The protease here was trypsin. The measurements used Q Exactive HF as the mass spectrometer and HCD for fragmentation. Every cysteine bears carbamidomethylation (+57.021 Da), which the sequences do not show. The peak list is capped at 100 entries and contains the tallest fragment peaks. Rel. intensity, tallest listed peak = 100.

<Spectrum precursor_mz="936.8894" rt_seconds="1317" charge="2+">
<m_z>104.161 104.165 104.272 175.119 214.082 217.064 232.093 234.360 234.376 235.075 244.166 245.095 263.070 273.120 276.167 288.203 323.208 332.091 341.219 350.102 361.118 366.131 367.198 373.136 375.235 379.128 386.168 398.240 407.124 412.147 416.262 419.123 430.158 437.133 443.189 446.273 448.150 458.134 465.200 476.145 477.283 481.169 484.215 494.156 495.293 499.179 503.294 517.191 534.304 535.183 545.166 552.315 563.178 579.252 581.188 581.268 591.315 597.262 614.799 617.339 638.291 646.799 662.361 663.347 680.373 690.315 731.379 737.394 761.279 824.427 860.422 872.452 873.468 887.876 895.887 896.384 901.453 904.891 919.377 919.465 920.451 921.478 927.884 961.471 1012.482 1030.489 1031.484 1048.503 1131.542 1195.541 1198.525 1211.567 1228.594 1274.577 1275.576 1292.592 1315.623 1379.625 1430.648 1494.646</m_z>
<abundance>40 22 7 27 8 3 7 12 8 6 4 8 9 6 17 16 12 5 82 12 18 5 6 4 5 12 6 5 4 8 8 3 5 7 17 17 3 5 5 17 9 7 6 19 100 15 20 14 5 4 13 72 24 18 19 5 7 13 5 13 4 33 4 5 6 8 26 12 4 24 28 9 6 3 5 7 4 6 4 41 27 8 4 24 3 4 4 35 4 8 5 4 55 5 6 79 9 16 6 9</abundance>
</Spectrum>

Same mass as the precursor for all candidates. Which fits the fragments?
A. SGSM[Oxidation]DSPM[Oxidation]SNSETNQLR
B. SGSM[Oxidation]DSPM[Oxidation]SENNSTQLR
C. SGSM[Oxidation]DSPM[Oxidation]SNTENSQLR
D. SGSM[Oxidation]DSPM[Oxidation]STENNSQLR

Option D. The counts of b and y ions that match are 15 for A, 15 for B, 17 for C and 19 for D.

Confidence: secure, 99%
Explained peaks:
| m/z | ion |
|---|---|
| 175.119 | y1 |
| 214.082 | b3-H2O |
| 232.093 | b3 |
| 288.203 | y2 |
| 332.091 | internal-SM[Oxidation]D-H2O |
| 350.102 | internal-SM[Oxidation]D |
| 361.118 | b4-H2O |
| 379.128 | b4 |
| 407.124 | internal-GSM[Oxidation]D |
| 416.262 | y3 |
| 430.158 | b5-CH4SO |
| 437.133 | internal-SM[Oxidation]DS |
| 476.145 | b5-H2O |
| 494.156 | b5 |
| 503.294 | y4 |
| 517.191 | b6-CH4SO |
| 563.178 | b6-H2O |
| 581.188 | b6 |
| 614.799 | y11-CH4SO++ |
| 617.339 | y5 |
| 638.291 | y11-NH3++ |
| 646.799 | y11++ |
| 690.315 | y12++ |
| 731.379 | y6 |
| 761.279 | b8-CH4SO |
| 860.422 | y7 |
| 904.891 | precursor-CH4SO++ |
| 927.884 | precursor-H2O++ |
| 961.471 | y8 |
| 1030.489 | y9-H2O |
| 1031.484 | y9-NH3 |
| 1048.503 | y9 |
| 1131.542 | y10-CH4SO |
| 1195.541 | y10 |
| 1228.594 | y11-CH4SO |
| 1274.577 | y11-H2O |
| 1275.576 | y11-NH3 |
| 1292.592 | y11 |
| 1315.623 | y12-CH4SO |
| 1379.625 | y12 |
| 1430.648 | y13-CH4SO |
| 1494.646 | y13 |